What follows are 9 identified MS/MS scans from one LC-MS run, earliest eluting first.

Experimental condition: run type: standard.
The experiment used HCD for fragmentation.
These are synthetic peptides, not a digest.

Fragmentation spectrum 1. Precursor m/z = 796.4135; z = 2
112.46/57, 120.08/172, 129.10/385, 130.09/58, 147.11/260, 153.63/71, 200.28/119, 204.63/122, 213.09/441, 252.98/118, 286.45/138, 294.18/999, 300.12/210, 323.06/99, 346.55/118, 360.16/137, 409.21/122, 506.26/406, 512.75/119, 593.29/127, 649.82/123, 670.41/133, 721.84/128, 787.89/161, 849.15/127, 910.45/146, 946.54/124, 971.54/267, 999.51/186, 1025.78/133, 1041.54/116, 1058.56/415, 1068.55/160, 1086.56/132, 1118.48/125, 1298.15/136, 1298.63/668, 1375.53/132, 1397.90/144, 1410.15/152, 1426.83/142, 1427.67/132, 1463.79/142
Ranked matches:
- KNRLSANSQSPDFK: strong, 90%
PTMs: none; Chemical formula: C67H110N22O23; Mass error: +0.6 ppm; Matched intensity: 66%
Labelled peaks:
  120.08 imm. F
  129.10 y1-H2O
  130.09 y1-NH3
  147.11 y1
  213.09 int. PD
  294.18 y2
  300.12 int. SPD
  360.16 int. PDF
  409.21 y3
  506.26 y4
  593.29 y5
  649.82 b12++
  670.41 b6
  787.89 p-NH3++
  971.54 a9
  999.51 b9
  1058.56 a10
  1068.55 b10-H2O
  1086.56 b10
  1298.63 b12

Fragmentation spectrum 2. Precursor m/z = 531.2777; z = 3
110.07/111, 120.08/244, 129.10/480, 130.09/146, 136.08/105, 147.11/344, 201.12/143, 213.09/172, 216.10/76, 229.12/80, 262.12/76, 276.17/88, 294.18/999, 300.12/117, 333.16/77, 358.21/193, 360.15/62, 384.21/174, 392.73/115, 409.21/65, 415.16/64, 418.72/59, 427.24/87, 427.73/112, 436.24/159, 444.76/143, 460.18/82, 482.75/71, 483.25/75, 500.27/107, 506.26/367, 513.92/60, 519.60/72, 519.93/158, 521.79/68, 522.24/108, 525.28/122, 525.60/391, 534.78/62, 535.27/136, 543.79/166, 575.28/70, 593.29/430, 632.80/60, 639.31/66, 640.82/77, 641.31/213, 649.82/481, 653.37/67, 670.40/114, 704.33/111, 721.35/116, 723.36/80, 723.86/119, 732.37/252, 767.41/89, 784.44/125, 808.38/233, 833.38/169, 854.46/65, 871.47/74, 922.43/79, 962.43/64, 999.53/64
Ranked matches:
- KNRLSANSQSPDFK: very strong, 99%
PTMs: none; Chemical formula: C67H110N22O23; Mass error: -0.1 ppm; Matched intensity: 80%
Labelled peaks:
  120.08 imm. F
  129.10 y1-H2O
  130.09 y1-NH3
  147.11 y1
  201.12 int. LS
  213.09 int. PD
  216.10 int. SQ
  276.17 y2-H2O
  294.18 y2
  300.12 int. SPD
  360.15 int. PDF
  384.21 b7-NH3++
  392.73 b7++
  409.21 y3
  427.24 b8-H2O++
  427.73 b8-NH3++
  436.24 b8++
  500.27 b9++
  506.26 y4
  525.28 p-H2O+++
  525.60 p-NH3+++
  534.78 b10-H2O++
  535.27 b10-NH3++
  543.79 b10++
  575.28 y5-H2O
  593.29 y5
  640.82 b12-H2O++
  641.31 b12-NH3++
  649.82 b12++
  653.37 b6-NH3
  670.40 b6
  704.33 y6-NH3
  721.35 y6
  723.36 b13++
  723.86 y13-NH3++
  732.37 y13++
  767.41 b7-NH3
  784.44 b7
  808.38 y7
  854.46 b8-NH3
  871.47 b8
  922.43 y8
  999.53 b9

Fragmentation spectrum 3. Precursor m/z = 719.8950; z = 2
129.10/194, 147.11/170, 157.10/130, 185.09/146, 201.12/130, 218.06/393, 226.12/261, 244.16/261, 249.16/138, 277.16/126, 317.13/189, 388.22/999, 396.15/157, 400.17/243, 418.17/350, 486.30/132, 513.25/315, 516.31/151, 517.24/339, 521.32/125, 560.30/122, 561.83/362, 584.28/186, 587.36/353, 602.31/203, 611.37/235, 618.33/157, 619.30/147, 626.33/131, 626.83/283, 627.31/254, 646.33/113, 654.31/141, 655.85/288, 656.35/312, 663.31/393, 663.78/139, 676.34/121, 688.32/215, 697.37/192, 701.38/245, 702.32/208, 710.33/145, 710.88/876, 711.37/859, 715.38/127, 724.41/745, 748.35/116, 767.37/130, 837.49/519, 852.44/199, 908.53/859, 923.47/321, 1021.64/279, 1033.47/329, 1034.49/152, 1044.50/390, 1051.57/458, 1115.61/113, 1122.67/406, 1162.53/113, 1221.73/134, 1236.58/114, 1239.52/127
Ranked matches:
- GC(cam)VTIAIHAKPGSK: very strong, 99%
PTMs: carbamidomethylation on C2; Chemical formula: C62H107N19O18S; Mass error: -0.5 ppm; Matched intensity: 54%
Labelled peaks:
  129.10 y1-H2O
  147.11 y1
  201.12 int. VT
  218.06 b2
  317.13 b3
  388.22 y4
  400.17 b4-H2O
  418.17 b4
  513.25 b5-H2O
  516.31 y5
  561.83 y11++
  584.28 b6-H2O
  587.36 y6
  602.31 b6
  611.37 y12++
  697.37 b7-H2O
  710.88 p-H2O++
  715.38 b7
  724.41 y7
  837.49 y8
  852.44 b8
  908.53 y9
  923.47 b9
  1051.57 b10
  1122.67 y11
  1221.73 y12

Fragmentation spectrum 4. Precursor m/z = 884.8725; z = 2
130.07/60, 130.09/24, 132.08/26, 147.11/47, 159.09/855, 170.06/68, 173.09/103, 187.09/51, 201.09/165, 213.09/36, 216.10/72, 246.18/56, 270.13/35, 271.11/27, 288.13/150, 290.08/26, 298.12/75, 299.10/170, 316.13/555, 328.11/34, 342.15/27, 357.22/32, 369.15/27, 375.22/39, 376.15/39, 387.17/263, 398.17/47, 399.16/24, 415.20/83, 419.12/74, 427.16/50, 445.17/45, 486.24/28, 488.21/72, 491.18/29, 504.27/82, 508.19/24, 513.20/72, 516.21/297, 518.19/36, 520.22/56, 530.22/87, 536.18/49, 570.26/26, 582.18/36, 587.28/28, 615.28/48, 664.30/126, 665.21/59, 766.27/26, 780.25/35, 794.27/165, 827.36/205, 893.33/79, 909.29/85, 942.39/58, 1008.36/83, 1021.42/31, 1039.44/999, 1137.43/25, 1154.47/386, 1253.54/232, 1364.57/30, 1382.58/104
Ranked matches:
- AEWEVDPDYC(cam)EEVK: very strong, 99%
PTMs: carbamidomethylation on C10; Chemical formula: C77H109N17O29S; Mass error: +0.4 ppm; Matched intensity: 84%
Labelled peaks:
  130.09 y1-NH3
  147.11 y1
  159.09 imm. W
  173.09 a2
  201.09 b2
  213.09 int. DP
  246.18 y2
  288.13 int. EW-CO
  290.08 int. C(cam)E
  298.12 int. EW-H2O
  316.13 int. EW
  328.11 int. DPD
  357.22 y3-H2O
  369.15 b3-H2O
  375.22 y3
  376.15 int. PDY
  387.17 b3
  415.20 int. WEV
  419.12 int. C(cam)EE
  427.16 int. EWE-H2O
  445.17 int. EWE
  488.21 a4
  491.18 int. DPDY
  504.27 y4
  516.21 b4
  518.19 int. C(cam)EEV
  520.22 y8++
  530.22 int. WEVD
  536.18 int. PDYC(cam)
  582.18 int. YC(cam)EE
  587.28 a5
  615.28 b5
  664.30 y5
  794.27 int. PDYC(cam)EE
  827.36 b7
  942.39 b8
  1021.42 y8-H2O
  1039.44 y8
  1137.43 y9-NH3
  1154.47 y9
  1253.54 y10
  1364.57 y11-H2O
  1382.58 y11

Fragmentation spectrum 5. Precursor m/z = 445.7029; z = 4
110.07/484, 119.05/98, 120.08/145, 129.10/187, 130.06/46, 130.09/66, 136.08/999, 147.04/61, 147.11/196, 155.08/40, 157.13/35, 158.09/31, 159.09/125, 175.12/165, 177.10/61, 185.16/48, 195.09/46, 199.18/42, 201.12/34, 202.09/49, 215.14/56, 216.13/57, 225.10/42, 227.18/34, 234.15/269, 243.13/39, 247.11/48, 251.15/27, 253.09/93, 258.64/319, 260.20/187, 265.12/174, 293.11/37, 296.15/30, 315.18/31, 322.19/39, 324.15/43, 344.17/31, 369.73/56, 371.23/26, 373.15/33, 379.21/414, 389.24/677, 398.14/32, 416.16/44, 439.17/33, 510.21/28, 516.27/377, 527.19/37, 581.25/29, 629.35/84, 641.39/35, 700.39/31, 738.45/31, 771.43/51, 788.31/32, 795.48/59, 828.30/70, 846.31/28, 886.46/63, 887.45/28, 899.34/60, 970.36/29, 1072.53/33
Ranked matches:
- YEYDHWDAAIHGFR: very strong, 99%
PTMs: none; Chemical formula: C83H106N22O23; Mass error: +1.3 ppm; Matched intensity: 58%
Labelled peaks:
  110.07 imm. H
  120.08 imm. F
  136.08 imm. Y
  158.09 y1-NH3
  159.09 imm. W
  175.12 y1
  195.09 int. HG
  225.10 int. DH-CO
  251.15 int. IH
  253.09 int. DH
  258.64 y4++
  265.12 a2
  293.11 b2
  296.15 int. HW-CO
  315.18 y5++
  322.19 y2
  324.15 int. HW
  373.15 int. WDA
  379.21 y3
  416.16 int. YDH
  439.17 int. DHW
  510.21 int. HWDA
  516.27 y4
  629.35 y5
  700.39 y6
  771.43 y7
  886.46 y8
  1072.53 y9

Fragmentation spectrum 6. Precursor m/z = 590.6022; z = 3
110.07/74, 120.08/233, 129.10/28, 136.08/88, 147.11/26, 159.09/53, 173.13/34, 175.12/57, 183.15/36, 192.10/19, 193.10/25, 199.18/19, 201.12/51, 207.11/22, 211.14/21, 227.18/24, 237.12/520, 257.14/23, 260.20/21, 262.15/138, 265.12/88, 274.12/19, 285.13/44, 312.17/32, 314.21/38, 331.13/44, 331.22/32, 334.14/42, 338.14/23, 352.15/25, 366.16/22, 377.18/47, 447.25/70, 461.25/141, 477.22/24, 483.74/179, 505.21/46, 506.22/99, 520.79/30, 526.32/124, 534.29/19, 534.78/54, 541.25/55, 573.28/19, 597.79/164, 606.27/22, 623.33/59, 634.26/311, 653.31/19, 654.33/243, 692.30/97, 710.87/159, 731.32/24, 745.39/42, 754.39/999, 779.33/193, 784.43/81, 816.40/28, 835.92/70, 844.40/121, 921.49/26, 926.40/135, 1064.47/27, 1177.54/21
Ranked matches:
- HFGYEPLFSWEDSR: very strong, 99%
PTMs: none; Chemical formula: C83H108N20O24; Mass error: +0.1 ppm; Matched intensity: 32%
Labelled peaks:
  110.07 imm. H
  120.08 imm. F
  136.08 imm. Y
  159.09 imm. W
  175.12 y1
  257.14 a2
  262.15 y2
  285.13 b2
  338.14 y5-NH3++
  366.16 b6++
  377.18 y3
  506.22 y4
  634.26 b5
  692.30 y5
  731.32 b6
  779.33 y6
  816.40 a7
  844.40 b7
  926.40 y7

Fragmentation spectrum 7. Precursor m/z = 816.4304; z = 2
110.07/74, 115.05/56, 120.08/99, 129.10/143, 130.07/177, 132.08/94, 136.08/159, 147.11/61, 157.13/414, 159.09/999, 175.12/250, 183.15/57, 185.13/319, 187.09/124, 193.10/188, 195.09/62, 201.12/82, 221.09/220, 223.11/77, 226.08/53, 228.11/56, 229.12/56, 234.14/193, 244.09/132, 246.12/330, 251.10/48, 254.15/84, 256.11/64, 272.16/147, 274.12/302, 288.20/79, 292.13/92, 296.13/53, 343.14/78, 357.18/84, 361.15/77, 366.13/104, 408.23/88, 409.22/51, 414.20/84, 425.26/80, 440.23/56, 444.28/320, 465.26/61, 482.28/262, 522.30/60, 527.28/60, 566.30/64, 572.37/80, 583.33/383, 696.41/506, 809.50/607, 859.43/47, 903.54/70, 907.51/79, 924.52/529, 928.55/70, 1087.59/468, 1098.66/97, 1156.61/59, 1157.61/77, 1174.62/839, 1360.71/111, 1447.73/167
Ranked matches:
- ALSWSYDILTGHIR: very strong, 99%
PTMs: none; Chemical formula: C75H114N20O21; Mass error: -0.3 ppm; Matched intensity: 75%
Labelled peaks:
  110.07 imm. H
  136.08 imm. Y
  157.13 a2
  159.09 imm. W
  175.12 y1
  185.13 b2
  195.09 int. GH
  201.12 int. LS
  223.11 int. SY-CO
  229.12 int. DI
  246.12 int. SW-CO
  251.10 int. SY
  254.15 b3-H2O
  256.11 int. SW-H2O
  272.16 b3
  274.12 int. SW
  288.20 y2
  296.13 int. TGH
  343.14 int. SWS-H2O
  361.15 int. SWS
  366.13 int. SYD
  408.23 y3-NH3
  409.22 int. LTGH
  425.26 y3
  440.23 b4-H2O
  465.26 y4-NH3
  482.28 y4
  566.30 y5-NH3
  583.33 y5
  696.41 y6
  809.50 y7
  907.51 y8-NH3
  924.52 y8
  1087.59 y9
  1156.61 y10-H2O
  1157.61 y10-H2O isotope
  1174.62 y10
  1360.71 y11
  1447.73 y12

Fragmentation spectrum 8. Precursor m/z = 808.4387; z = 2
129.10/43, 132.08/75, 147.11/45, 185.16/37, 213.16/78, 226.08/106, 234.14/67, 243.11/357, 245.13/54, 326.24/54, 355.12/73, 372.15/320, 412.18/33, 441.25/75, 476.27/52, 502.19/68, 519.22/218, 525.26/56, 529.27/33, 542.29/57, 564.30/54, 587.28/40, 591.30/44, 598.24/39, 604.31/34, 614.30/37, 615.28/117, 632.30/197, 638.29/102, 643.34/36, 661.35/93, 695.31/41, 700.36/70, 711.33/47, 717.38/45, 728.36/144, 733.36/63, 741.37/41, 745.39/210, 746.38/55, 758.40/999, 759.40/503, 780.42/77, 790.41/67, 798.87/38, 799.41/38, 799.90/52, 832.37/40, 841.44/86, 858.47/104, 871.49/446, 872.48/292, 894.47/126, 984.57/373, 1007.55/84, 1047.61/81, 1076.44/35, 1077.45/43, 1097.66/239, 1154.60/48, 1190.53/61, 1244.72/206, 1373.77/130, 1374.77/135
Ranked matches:
- NQEFLLLPANEISK: very strong, 99%
PTMs: none; Chemical formula: C73H118N18O23; Mass error: +0.7 ppm; Matched intensity: 64%
Labelled peaks:
  129.10 y1-H2O
  147.11 y1
  226.08 b2-NH3
  234.14 y2
  243.11 b2
  355.12 b3-NH3
  372.15 b3
  412.18 int. PANE
  476.27 y4
  502.19 b4-NH3
  519.22 b4
  604.31 a5
  615.28 b5-NH3
  632.30 b5
  643.34 y6-H2O
  661.35 y6
  728.36 b6-NH3
  741.37 y7-NH3
  745.39 b6
  758.40 y7
  841.44 b7-NH3
  858.47 b7
  871.49 y8
  984.57 y9
  1097.66 y10
  1244.72 y11
  1373.77 y12
  1374.77 y12 isotope

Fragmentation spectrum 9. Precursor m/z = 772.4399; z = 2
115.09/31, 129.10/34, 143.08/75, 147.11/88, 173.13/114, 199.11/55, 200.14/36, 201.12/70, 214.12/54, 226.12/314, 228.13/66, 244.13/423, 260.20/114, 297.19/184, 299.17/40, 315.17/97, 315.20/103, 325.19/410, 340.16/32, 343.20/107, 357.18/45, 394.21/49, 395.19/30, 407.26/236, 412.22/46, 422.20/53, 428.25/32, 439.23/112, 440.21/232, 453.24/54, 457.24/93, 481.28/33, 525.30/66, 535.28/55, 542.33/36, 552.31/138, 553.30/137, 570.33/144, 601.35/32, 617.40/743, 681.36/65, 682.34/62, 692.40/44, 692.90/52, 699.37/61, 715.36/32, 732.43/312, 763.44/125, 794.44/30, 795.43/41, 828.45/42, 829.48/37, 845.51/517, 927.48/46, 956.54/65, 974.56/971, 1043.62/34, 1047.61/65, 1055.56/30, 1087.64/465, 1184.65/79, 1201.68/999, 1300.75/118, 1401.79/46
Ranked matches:
- AATVNLELDPIFLK: very strong, 99%
PTMs: none; Chemical formula: C72H118N16O21; Mass error: -0.3 ppm; Matched intensity: 90%
Labelled peaks:
  115.09 a2
  129.10 y1-H2O
  143.08 b2
  147.11 y1
  173.13 int. TV-CO
  200.14 int. NL-CO
  201.12 int. TV
  214.12 int. VN
  226.12 b3-H2O
  228.13 int. NL
  244.13 b3
  260.20 y2
  315.17 int. TVN
  315.20 a4
  325.19 b4-H2O
  343.20 b4
  357.18 int. NLE
  407.26 y3
  428.25 int. TVNL
  439.23 b5-H2O
  440.21 b5-NH3
  457.24 b5
  542.33 a6
  552.31 b6-H2O
  553.30 b6-NH3
  570.33 b6
  601.35 y10++
  617.40 y5
  681.36 b7-H2O
  682.34 b7-NH3
  692.40 y12-H2O++
  692.90 y12-H2O++ isotope
  699.37 b7
  732.43 y6
  763.44 p-H2O++
  794.44 b8-H2O
  795.43 b8-NH3
  845.51 y7
  927.48 b9
  956.54 y8-H2O
  974.56 y8
  1087.64 y9
  1184.65 y10-NH3
  1201.68 y10
  1300.75 y11
  1401.79 y12